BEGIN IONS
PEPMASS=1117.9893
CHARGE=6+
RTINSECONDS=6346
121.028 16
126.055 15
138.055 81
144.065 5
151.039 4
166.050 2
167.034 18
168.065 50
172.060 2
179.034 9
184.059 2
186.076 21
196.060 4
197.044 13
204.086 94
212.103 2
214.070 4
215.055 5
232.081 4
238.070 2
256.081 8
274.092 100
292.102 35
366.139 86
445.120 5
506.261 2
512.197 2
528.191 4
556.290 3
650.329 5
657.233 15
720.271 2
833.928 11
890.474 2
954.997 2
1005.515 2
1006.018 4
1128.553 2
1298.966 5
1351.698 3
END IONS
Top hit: no peptide assigned

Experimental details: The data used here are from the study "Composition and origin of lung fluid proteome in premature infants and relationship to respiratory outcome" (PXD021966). Sample source (organism): Homo sapiens. The sample was digested using trypsin. The fragmentation method was HCD, and the measurements were made on Q Exactive.